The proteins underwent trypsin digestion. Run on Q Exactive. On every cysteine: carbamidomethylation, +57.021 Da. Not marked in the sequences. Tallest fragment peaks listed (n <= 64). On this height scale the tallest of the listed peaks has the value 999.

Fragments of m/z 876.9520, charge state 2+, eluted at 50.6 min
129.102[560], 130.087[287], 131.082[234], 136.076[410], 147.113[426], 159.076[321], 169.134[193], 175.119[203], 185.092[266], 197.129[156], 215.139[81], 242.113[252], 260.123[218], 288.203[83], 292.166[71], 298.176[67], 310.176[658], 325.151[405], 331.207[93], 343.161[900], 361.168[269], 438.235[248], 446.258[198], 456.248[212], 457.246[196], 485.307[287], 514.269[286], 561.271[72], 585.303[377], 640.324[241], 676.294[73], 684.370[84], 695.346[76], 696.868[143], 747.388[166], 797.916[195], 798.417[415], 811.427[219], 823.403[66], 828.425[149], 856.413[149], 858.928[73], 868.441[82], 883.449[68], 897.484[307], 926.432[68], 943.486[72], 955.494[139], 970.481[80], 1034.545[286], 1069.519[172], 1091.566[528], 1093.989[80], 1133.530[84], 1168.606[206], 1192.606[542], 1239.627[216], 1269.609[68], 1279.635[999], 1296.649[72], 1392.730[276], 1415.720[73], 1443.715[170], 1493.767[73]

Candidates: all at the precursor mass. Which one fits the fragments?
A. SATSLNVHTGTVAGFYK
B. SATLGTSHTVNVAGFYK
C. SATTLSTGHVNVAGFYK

Answer: C (SATTLSTGHVNVAGFYK).

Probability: 0.99
Ion assignments:
147.113: y1
310.176: y2
457.246: y3
514.269: y4
585.303: y5
684.370: y6
798.417: y7
897.484: y8
1034.545: y9
1091.566: y10
1192.606: y11
1279.635: y12
640.324: y12²⁺
1392.730: y13
696.868: y13²⁺
1493.767: y14
747.388: y14²⁺
797.916: y15²⁺
159.076: b2
260.123: b3
361.168: b4
856.413: b9
955.494: b10
1069.519: b11
1168.606: b12
1239.627: b13
1296.649: b14
1443.715: b15
129.102: y1-H2O
130.087: y1-NH3
292.166: y2-H2O
242.113: b3-H2O
343.161: b4-H2O
456.248: b5-H2O
131.082: a2
828.425: a9
1415.720: a15
868.441: precursor-NH3²⁺
197.129: internal TL-H2O
215.139: internal TL
136.076: immonium Y